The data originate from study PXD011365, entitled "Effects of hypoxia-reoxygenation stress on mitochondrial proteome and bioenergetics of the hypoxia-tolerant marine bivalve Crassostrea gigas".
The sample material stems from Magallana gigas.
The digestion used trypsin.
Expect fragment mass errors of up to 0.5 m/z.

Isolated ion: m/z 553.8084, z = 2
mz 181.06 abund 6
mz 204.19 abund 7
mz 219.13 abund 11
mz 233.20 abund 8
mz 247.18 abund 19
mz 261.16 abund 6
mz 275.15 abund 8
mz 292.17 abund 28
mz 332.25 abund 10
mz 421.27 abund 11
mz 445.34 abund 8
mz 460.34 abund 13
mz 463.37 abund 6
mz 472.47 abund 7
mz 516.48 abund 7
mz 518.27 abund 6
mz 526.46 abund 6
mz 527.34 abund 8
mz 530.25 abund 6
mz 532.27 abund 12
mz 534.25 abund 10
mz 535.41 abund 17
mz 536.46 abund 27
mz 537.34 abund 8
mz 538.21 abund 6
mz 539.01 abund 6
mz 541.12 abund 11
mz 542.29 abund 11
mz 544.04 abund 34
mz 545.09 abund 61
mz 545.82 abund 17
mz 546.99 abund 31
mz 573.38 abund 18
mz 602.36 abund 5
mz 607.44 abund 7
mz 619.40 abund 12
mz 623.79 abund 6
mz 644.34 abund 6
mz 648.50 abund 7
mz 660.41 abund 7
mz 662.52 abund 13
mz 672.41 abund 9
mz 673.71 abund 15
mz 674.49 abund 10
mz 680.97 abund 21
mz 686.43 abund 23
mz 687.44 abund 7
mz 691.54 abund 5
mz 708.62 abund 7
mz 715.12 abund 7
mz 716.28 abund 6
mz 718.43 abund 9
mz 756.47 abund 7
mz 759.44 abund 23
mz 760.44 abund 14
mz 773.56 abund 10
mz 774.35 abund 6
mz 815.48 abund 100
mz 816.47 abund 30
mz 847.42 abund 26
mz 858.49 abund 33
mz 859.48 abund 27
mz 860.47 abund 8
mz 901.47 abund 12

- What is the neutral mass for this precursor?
  1105.602 Da, i.e. (m/z − 1.00728) × 2.

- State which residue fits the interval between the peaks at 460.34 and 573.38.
  Observed difference: 113.04. Matching residue: leucine or isoleucine (L/I). Residue mass: 113.08.

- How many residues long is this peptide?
  9 residues in total.

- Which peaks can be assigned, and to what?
  460.34,y4
573.38,y5 +L
686.43,y6 +L
815.48,y7 +E
472.47,y8²⁺ +Q
292.17,b2 +YQ
421.27,b3 +E
534.25,b4 +L
275.15,b2-NH3
759.44,b6-NH3
619.40,a5
545.09,precursor-H2O²⁺
687.44,y6 iso1
760.44,b6-NH3 iso1
816.47,y7 iso1

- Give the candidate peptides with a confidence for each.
  YQELLELAK, probability 99%

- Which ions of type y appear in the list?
  y4, y5, y6, y7 and y8.

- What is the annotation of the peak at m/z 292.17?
  m/z 292.17 is labelled b2, which refers to the first 2 residues (YQ), charge 1+.

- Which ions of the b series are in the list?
  b2, b3 and b4.

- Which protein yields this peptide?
  Spectrin beta chain (CGI_10013845, K1QFR9), residues 826 to 834; it is shared, with other genes numbering 1.